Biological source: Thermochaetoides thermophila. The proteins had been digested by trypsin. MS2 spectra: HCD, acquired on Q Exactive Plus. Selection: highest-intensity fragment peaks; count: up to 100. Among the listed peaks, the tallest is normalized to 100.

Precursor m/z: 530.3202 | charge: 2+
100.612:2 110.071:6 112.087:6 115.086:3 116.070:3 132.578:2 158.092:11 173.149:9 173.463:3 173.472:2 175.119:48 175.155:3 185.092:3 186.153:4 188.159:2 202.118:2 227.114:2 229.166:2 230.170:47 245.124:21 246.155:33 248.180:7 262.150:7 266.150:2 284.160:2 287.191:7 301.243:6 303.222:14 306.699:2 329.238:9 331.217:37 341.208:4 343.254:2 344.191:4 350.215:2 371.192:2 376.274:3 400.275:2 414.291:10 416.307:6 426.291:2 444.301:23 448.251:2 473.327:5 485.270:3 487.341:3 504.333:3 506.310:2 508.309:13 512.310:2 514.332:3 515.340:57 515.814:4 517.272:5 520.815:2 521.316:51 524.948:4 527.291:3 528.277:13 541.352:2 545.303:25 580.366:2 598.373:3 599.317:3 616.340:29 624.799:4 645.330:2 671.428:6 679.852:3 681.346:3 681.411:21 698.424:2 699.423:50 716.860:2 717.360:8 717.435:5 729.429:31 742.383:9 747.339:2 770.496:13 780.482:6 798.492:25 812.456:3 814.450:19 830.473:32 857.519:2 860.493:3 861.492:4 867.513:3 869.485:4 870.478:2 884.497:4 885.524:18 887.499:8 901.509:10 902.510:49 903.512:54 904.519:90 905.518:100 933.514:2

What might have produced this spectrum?
(+229.16)-TIAPSVSR (99%)

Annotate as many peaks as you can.
112.087 = immonium R-17; 158.092 = y1-17; 175.119 = y1; 185.092 = PS internal; 230.170 = tag ion; 245.124 = y2-17; 262.150 = y2; 266.150 = PSV-18 internal; 284.160 = PSV internal; 303.222 = a1; 331.217 = b1; 344.191 = y3-17; 371.192 = PSVS internal; 416.307 = a2; 426.291 = b2-18; 444.301 = b2; 448.251 = y4; 487.341 = a3; 515.340 = b3; 521.316 = prec-18^2+; 527.291 = y5-18; 528.277 = y5-17; 545.303 = y5; 599.317 = y6-17; 616.340 = y6; 671.428 = a5; 681.411 = b5-18; 699.423 = b5; 729.429 = y7; 770.496 = a6; 780.482 = b6-18; 798.492 = b6; 867.513 = b7-18; 885.524 = b7

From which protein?
C2H2-type domain-containing protein (CTHT_0054450, G0SBQ9, Chaetomium thermophilum), residues 292 to 299.

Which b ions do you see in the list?
b1, b2, b3, b5, b6 and b7.

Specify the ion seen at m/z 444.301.
m/z 444.301 is identified as b2, representing the first 2 residues (TI), charge 1+.

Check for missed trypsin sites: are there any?
It has none.